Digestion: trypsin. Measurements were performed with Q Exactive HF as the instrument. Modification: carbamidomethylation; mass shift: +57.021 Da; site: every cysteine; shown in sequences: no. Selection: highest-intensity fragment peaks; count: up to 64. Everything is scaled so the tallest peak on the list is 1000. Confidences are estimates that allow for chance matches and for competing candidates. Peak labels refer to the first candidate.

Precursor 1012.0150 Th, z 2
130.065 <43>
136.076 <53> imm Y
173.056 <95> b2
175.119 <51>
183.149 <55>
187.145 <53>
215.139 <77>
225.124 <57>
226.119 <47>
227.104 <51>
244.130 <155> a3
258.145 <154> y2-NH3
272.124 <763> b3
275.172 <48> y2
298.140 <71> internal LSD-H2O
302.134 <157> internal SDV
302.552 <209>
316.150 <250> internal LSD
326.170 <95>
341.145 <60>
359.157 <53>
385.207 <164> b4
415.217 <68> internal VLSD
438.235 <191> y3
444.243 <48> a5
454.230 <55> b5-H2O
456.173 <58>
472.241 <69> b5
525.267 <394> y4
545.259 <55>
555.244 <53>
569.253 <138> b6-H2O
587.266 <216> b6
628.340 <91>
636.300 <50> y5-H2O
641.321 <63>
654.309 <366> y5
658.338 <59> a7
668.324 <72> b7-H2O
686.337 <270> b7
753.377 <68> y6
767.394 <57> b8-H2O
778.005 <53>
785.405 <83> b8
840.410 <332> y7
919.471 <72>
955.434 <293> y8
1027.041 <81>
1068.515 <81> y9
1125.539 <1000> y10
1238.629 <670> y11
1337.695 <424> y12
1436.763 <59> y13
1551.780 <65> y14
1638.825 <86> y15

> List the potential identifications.
DGVLSDVVLGLDSVESYQK (confidence 0.99)

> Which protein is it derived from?
Aldose 1-epimerase (KK1_011727, A0A151TEL1), residues 38 to 56.

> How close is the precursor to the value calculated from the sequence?
Theoretical m/z = 1012.0151, thus error = -0.1 ppm.

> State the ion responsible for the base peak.
m/z 1125.539 is y10: the last 10 residues (GLDSVESYQK), charge 1+.

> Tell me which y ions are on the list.
y2, y3, y4, y5, y6, y7, y8, y9, y10, y11, y12, y13, y14 and y15.